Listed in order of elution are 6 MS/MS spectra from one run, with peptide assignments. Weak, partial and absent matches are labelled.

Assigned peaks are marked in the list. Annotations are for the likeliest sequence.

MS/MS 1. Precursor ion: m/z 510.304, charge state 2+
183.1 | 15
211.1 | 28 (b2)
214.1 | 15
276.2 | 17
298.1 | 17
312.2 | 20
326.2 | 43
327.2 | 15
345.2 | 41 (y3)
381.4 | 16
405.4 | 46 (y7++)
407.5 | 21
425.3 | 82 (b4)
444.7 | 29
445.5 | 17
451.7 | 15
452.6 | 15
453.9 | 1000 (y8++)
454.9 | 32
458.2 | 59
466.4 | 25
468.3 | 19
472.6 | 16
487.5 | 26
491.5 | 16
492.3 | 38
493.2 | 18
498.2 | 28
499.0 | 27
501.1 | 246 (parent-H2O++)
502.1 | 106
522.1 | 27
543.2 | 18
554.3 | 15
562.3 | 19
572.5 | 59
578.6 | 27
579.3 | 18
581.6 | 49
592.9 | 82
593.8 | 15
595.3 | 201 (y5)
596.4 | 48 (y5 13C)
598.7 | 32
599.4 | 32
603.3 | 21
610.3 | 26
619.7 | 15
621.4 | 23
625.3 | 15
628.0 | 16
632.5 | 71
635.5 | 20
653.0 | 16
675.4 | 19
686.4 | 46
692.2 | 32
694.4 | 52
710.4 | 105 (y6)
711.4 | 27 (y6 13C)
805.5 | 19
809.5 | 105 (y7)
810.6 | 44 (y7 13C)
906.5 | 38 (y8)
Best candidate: IPVDHIVAR
Match probability: 99%
Explained intensity: 58% | Residues whose order the peaks leave open: H5-I6, V7-R9

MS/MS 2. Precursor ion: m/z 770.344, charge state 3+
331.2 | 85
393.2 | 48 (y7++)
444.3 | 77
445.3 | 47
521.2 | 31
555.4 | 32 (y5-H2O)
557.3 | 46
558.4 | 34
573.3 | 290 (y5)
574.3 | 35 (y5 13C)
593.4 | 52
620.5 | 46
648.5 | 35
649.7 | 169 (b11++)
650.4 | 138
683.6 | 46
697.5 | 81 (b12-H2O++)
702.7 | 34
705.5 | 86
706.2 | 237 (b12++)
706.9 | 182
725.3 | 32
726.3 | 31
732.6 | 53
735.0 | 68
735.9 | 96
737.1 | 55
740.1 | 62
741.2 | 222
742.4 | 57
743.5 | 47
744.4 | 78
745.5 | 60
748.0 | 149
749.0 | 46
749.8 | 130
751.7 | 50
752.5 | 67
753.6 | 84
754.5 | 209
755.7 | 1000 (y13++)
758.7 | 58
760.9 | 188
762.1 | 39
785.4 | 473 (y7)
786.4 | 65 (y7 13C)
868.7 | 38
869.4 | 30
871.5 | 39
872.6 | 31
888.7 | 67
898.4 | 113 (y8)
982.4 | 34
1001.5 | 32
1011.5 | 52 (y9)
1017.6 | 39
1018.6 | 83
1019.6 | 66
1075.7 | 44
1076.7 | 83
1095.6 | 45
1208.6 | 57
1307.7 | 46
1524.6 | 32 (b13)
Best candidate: GFQSIHESDMLLLPDPETAR + an iron(III) ion in place of three protons (+52.911 Da) (site open)
Match probability: 40%
Not ruled out: something else, probability 60%

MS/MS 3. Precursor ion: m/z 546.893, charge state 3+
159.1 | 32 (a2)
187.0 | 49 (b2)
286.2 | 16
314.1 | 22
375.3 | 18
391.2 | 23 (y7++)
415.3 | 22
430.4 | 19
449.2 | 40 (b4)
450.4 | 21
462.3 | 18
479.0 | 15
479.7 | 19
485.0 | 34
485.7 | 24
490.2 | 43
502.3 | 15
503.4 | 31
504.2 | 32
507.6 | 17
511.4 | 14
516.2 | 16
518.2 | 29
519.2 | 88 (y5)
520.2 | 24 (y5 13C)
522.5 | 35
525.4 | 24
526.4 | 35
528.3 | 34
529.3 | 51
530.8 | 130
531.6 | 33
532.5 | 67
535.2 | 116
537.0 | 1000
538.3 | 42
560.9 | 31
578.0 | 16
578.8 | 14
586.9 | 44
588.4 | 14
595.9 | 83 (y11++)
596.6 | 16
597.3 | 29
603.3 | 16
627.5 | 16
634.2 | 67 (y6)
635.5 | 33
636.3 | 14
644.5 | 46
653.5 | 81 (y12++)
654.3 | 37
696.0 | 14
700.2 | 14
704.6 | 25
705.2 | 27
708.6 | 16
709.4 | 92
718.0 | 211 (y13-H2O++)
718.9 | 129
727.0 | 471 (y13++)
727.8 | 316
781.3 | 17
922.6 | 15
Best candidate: SVFDDGLAFDGSSIR with an iron(III) ion in place of three protons (+52.911 Da); the site is not settled
Match probability: 90%

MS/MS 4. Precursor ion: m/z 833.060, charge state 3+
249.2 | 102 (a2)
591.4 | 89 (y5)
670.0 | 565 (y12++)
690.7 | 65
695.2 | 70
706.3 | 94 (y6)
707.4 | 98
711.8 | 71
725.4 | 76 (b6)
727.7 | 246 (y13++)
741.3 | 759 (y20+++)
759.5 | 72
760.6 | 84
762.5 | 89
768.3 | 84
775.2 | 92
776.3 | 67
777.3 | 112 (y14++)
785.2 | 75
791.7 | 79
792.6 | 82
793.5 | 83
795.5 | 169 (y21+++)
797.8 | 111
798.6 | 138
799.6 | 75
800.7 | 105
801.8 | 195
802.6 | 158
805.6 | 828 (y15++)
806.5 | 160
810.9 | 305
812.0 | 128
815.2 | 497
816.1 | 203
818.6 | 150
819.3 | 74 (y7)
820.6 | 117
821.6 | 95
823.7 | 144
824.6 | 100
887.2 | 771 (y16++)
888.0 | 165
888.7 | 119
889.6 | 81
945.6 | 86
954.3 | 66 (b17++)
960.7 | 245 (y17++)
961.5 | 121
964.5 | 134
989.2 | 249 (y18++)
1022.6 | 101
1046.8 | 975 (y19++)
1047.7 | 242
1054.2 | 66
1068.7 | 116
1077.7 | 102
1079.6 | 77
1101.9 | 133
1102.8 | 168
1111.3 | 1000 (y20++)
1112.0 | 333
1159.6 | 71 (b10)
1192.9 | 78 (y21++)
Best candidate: LYEN[+0.9840]GFYGVDPATHLIDMDAVR
Match probability: 95%
Explained intensity: 53% | Residues whose order the peaks leave open: P11-L15, M18-R22

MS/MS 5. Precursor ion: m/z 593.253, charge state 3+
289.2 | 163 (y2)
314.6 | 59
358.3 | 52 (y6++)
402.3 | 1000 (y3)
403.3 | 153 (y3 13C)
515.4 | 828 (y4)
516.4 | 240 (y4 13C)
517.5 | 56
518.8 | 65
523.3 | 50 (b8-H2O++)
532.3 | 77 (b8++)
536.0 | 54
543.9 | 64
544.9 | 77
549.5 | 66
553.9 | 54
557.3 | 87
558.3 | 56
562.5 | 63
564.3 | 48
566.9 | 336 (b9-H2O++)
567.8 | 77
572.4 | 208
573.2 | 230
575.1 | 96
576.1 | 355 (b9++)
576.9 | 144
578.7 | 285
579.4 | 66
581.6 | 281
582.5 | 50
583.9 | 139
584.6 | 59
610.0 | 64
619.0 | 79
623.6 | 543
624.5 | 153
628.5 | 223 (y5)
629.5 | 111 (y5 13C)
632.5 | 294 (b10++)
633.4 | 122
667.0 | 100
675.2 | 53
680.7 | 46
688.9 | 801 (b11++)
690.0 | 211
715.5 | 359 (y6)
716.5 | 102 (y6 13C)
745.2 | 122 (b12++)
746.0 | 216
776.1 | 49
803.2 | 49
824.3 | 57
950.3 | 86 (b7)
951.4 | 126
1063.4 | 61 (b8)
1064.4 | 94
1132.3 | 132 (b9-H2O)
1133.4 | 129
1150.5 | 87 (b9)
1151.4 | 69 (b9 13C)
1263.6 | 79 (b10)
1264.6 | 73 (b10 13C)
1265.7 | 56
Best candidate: MPC[+57.0215]TEDYLSLILNR, carrying an iron(III) ion in place of three protons (+52.911 Da) at an undetermined site
Match probability: 90%

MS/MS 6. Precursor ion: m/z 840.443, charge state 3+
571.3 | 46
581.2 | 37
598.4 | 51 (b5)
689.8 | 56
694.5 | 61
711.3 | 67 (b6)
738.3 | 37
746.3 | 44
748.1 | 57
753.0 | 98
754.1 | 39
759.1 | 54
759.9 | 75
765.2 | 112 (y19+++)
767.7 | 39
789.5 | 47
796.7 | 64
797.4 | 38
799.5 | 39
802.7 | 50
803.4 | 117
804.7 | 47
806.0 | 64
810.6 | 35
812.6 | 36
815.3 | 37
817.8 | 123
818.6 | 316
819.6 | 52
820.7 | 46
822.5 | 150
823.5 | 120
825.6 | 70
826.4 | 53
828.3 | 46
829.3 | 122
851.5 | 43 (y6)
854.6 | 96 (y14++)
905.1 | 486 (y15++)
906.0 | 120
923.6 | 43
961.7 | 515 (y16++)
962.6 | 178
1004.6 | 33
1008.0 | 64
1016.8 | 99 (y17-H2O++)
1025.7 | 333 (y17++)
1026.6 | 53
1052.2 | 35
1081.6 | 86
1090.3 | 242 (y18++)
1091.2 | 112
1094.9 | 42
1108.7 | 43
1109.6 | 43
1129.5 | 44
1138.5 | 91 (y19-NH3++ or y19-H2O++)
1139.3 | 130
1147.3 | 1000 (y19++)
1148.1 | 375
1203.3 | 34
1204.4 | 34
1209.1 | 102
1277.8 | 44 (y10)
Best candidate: LLNEQLTSELTAINQYFLH[+57.0215]SK
Match probability: 65%
Not ruled out: something else, probability 35%

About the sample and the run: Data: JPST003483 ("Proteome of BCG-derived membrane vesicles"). Sample species: Mycobacterium tuberculosis variant bovis BCG. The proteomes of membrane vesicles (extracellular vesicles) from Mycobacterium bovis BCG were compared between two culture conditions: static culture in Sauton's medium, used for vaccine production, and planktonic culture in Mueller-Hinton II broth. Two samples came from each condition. The digesting enzyme was trypsin. Acquisition was done on LTQ Orbitrap Velos Pro. The fragment scans are low resolution (about ±0.5 m/z).